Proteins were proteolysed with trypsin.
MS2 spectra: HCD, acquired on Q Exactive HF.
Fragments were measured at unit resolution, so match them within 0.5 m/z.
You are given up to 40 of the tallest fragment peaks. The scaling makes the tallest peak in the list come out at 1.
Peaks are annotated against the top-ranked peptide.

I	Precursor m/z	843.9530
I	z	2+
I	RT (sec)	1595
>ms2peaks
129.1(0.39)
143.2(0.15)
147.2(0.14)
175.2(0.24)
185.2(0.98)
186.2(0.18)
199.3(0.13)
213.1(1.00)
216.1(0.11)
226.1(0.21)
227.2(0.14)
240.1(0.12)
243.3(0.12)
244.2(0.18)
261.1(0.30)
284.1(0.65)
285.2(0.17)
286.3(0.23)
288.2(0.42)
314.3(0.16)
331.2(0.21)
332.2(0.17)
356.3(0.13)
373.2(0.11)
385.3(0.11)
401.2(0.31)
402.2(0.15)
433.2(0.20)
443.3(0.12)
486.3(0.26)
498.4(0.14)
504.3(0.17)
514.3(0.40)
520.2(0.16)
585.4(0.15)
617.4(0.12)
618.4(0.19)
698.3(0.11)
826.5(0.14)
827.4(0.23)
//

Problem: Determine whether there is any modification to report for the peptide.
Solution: No reportable modification.

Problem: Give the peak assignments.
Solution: 129.1 y1-H2O, 147.2 y1, 185.2 a2, 213.1 b2, 261.1 y2, 284.1 b3, 314.3 y3-H2O, 332.2 y3, 433.2 y4, 486.3 y5-H2O, 498.4 b5, 504.3 y5, 585.4 b6, 617.4 y6

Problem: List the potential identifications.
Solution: VIAVDSDKNQLATANK (prob. 99%)

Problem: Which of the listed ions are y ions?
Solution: y1, y2, y3, y4, y5 and y6.

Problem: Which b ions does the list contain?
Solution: b2, b3, b5 and b6.

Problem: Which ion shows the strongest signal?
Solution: m/z 213.1 = b2; the first 2 residues (VI), charge 1+.

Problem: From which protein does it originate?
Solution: Peroxisomal bifunctional enzyme (EHHADH, Q08426), residues 323 to 338.